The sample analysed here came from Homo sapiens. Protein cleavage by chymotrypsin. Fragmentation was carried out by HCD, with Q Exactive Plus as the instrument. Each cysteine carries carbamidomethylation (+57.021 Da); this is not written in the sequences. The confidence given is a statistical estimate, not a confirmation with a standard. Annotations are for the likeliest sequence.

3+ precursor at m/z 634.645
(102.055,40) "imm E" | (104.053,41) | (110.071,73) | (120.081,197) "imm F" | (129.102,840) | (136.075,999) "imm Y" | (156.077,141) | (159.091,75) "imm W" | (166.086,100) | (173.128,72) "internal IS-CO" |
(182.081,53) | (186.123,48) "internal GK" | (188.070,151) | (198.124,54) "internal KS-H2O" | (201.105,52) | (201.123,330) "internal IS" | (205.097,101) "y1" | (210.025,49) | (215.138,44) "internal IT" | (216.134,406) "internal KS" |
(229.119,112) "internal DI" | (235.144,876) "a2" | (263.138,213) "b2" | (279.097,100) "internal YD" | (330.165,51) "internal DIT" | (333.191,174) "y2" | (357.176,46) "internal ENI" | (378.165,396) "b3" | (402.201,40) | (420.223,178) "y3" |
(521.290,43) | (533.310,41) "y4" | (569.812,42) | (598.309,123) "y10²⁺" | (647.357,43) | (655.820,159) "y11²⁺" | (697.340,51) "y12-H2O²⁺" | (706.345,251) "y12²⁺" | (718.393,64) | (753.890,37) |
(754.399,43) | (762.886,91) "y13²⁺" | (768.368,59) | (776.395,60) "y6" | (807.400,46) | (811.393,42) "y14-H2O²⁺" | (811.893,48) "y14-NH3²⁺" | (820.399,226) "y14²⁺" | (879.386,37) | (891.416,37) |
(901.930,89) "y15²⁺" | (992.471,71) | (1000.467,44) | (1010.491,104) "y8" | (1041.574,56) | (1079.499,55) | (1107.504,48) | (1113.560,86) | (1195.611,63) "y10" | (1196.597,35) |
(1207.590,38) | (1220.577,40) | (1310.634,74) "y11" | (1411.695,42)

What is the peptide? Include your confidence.
  VYDITN[Deamidated]GKSFENISKW, 99%

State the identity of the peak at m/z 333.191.
Assignment for m/z 333.191: y2, i.e. the last 2 residues (KW), charge 1+.

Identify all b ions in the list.
b2 and b3.

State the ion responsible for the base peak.
m/z 136.075 is due to imm Y, that is, the immonium ion of tyrosine.

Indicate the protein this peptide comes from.
Ras-related protein Rab-10 (RAB10, P61026), residues 88 to 103.